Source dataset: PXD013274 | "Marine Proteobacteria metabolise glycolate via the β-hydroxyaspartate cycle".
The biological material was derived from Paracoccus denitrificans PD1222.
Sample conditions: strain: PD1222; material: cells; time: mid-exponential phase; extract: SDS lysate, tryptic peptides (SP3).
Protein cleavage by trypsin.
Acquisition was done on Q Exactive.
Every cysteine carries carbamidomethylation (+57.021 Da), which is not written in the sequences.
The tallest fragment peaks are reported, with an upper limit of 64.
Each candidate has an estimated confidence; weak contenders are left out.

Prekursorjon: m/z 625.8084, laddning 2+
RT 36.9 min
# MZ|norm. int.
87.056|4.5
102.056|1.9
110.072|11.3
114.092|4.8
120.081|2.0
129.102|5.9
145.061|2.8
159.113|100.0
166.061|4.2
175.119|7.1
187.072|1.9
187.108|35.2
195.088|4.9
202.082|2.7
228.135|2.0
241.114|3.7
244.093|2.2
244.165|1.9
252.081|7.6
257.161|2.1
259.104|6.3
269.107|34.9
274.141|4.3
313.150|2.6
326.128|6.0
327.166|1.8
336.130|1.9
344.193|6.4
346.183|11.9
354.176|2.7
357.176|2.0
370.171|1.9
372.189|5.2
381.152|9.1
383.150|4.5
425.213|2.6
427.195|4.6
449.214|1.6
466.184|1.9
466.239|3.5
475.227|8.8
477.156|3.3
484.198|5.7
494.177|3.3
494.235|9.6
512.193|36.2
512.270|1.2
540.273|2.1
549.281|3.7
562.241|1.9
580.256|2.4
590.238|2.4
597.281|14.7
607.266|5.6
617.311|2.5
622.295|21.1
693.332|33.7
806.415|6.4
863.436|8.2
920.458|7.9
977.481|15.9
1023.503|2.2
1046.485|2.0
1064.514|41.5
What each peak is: 87.056 is imm N, 102.056 is imm E, 120.081 is imm F, 145.061 is int(SG), 159.113 is a2, 175.119 is y1, 187.072 is int(EG), 187.108 is b2, 202.082 is int(SGG), 228.135 is int(GGL), 259.104 is int(SGGG), 274.141 is b3, 313.150 is b4-H2O, 346.183 is y3, 370.171 is b5-H2O, 427.195 is b6-H2O, 475.227 is y4, 540.273 is b7-H2O, 622.295 is y5, 693.332 is y6, 806.415 is y7, 863.436 is y8, 920.458 is y9, 977.481 is y10, 1064.514 is y11
Sequence: SVSGGGLAFEGNR
Estimated confidence: very strong, 99%
PTMs: none
Molecular formula: C52H83N17O19
Calculated mass: 1249.6051 Da
Matched intensity: 60%
Backbone bonds with an ion: 10 of 12
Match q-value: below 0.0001
Residues whose order the peaks leave open: S1-V2, G11-N12